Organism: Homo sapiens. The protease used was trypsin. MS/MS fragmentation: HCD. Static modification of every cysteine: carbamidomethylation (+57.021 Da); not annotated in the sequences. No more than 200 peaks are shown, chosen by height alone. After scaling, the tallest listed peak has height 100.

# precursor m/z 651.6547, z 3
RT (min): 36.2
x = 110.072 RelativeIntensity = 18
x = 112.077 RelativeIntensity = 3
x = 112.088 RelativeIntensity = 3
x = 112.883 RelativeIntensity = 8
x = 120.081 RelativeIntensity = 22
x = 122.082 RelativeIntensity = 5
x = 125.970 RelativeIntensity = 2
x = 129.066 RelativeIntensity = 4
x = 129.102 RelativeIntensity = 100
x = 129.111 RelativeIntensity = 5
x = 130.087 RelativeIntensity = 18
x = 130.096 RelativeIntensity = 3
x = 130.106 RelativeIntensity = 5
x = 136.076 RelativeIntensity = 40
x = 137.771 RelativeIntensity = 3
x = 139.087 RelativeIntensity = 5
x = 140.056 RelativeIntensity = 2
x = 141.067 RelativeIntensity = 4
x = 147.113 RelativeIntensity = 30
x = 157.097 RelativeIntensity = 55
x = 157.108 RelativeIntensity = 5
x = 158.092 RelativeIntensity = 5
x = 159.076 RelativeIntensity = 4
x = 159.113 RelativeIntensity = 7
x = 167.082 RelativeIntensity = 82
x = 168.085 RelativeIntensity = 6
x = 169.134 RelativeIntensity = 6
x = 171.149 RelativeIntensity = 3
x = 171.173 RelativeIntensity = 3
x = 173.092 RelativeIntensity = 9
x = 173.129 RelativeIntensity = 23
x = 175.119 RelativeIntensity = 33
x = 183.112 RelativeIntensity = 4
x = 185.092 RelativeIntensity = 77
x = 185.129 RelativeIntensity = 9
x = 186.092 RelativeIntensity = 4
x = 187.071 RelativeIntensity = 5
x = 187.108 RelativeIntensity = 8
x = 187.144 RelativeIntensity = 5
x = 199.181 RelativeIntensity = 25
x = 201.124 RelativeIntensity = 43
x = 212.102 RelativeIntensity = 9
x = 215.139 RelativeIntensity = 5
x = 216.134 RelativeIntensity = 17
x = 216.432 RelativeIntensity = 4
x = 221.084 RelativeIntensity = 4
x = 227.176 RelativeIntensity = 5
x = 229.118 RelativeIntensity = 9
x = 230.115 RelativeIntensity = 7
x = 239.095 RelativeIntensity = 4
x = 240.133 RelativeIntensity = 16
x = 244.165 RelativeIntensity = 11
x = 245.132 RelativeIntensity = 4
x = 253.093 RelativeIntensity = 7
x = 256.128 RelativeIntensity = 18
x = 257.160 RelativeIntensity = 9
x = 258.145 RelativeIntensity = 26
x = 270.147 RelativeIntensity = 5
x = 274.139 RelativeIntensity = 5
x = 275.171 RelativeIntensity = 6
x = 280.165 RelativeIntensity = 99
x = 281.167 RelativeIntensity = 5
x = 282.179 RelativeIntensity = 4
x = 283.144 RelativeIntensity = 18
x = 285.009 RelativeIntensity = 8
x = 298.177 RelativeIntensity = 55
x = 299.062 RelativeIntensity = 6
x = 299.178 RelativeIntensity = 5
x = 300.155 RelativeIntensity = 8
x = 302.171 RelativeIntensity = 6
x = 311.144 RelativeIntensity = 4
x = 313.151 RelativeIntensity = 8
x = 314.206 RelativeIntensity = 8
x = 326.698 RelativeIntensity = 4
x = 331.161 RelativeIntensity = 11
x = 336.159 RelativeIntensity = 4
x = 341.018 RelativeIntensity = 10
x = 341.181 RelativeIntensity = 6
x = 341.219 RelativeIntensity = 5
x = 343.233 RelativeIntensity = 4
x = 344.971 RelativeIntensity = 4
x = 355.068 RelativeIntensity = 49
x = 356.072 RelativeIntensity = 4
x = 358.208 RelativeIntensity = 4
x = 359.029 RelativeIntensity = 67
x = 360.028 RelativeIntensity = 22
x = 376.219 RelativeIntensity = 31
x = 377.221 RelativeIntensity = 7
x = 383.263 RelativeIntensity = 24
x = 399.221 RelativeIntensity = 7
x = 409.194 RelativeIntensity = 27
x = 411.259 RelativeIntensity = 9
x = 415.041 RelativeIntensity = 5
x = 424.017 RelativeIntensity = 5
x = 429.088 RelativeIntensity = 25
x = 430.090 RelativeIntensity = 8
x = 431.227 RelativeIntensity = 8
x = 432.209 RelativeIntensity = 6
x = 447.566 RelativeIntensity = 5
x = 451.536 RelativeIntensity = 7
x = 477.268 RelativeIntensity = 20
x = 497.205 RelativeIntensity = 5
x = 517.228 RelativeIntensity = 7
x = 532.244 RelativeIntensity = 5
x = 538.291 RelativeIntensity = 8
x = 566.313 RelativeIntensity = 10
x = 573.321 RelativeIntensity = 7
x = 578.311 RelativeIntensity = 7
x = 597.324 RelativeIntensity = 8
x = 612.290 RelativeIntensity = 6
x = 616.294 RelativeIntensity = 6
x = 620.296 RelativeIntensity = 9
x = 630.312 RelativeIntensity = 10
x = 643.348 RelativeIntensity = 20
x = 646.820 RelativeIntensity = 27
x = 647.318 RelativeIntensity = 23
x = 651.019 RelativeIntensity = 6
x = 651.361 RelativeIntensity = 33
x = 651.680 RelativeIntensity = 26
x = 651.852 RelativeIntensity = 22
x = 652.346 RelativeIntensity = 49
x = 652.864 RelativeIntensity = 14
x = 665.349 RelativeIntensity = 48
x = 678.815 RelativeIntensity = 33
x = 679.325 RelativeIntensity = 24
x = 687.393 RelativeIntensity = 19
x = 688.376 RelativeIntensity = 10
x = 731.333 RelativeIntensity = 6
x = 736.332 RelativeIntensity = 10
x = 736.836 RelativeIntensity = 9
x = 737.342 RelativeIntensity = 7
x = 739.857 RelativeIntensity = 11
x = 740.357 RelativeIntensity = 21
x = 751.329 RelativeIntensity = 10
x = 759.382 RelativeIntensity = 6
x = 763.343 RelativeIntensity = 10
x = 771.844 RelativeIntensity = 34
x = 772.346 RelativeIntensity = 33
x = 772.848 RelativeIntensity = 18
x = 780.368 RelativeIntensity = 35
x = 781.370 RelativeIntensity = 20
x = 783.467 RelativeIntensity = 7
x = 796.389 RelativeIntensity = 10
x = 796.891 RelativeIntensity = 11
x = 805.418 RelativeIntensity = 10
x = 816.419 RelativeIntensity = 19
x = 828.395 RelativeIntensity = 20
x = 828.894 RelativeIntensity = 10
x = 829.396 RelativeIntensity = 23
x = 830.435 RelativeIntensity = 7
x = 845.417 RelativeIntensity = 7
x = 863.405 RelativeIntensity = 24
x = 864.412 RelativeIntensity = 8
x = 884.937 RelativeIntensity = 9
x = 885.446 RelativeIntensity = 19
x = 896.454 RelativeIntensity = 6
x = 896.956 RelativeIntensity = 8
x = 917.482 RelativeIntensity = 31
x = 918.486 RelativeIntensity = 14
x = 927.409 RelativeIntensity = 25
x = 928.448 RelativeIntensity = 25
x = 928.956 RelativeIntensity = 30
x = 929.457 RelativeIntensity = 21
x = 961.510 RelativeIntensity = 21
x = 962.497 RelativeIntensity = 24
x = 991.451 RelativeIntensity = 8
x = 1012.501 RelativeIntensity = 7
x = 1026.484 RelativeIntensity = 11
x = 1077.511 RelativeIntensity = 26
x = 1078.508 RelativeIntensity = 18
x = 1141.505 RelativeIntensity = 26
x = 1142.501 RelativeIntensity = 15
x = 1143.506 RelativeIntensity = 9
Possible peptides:
- PSLLADSKDVM[Oxidation]DSTTTQK 0.99
Theoretical neutral mass: 1951.9408 Da | Error: +0.7 ppm | Backbone bonds with an ion: 16 of 17 | Measured neutral mass: 1951.942 Da
Ions assigned: 129.102: y1-H2O, 130.087: y1-NH3, 147.113: y1, 157.097: a2, 159.076: int AD-CO, 167.082: b2-H2O, 168.085: b2-H2O isotope, 173.129: int SL-CO, 183.112: int SL-H2O, 185.092: b2, 185.129: int LA, 187.071: int AD, 199.181: int LL-CO, 201.124: int SL, 212.102: int TQ-H2O, 216.134: int SK, 227.176: int LL, 230.115: int TQ, 257.160: y2-H2O, 258.145: y2-NH3, 275.171: y2, 280.165: b3-H2O, 281.167: b3-H2O isotope, 298.177: b3, 299.178: b3 isotope, 300.155: int LAD, 313.151: int DSK-H2O, 314.206: int SLL, 331.161: int DSK, 358.208: y3-H2O, 376.219: y3, 377.221: y3 isotope, 383.263: a4, 411.259: b4, 432.209: int TTTQ, 477.268: y4, 578.311: y5, 597.324: b6, 646.820: y12-CH4SO++, 647.318: y12-CH4SO++ isotope, 665.349: y6, 678.815: y12++, 679.325: b13-H2O++, 736.332: y13++, 736.836: y13++ isotope, 737.342: y13++ 2nd isotope, 739.857: y14-CH4SO++, 763.343: y7-NH3, 771.844: y14++, 772.346: y14++ isotope, 772.848: y14++ 2nd isotope, 780.368: y7, 781.370: y7 isotope, 796.389: y15-CH4SO++, 796.891: y15-CH4SO++ isotope, 828.395: y15++, 828.894: y15++ isotope, 863.405: y8-CH4SO, 864.412: y8-CH4SO isotope, 884.937: y16++, 885.446: y16++ isotope, 896.454: y17-CH4SO++, 896.956: y17-CH4SO++ isotope, 927.409: y8, 928.448: y17++, 928.956: y17++ isotope, 929.457: y17++ 2nd isotope, 1026.484: y9, 1077.511: y10-CH4SO, 1078.508: y10-CH4SO isotope, 1141.505: y10, 1142.501: y10 isotope, 1143.506: y10 2nd isotope